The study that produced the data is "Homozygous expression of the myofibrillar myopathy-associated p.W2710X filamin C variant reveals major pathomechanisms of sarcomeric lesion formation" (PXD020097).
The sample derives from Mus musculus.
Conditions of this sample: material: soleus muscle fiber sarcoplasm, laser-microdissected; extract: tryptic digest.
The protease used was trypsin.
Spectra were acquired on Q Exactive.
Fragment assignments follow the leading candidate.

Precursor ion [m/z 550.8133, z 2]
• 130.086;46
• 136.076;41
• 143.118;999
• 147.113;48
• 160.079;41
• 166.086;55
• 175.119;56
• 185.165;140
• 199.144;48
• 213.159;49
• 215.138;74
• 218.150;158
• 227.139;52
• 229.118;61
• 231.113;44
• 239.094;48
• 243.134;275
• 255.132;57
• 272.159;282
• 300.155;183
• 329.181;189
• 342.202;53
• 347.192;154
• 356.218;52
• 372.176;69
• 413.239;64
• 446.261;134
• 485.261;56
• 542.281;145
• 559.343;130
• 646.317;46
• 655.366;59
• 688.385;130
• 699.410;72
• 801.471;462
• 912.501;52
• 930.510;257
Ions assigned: 130.086: y1-NH3+ | 143.118: a1+ | 147.113: y1+ | 185.165: int LV-CO | 213.159: int LV | 215.138: int EL-CO | 218.150: y2+ | 229.118: int VE | 243.134: int EL | 272.159: a2+ | 300.155: b2+ | 329.181: y3-H2O+ | 342.202: int ELV | 347.192: y3+ | 356.218: int LEL | 372.176: int ELE | 413.239: b3+ | 446.261: y4+ | 485.261: int ELEL | 542.281: b4+ | 559.343: y5+ | 655.366: b5+ | 688.385: y6+ | 801.471: y7+ | 912.501: y8-H2O+ | 930.510: y8+
Putative peptide: [Carbamidomethyl]-IELELVEAK
How sure: 0.90
Elemental formula: C49H85N11O17
Intensity explained: 89%
Bond coverage: 8 of 8
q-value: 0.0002
Protein's organism: Mus musculus
Residues the ladder does not order: none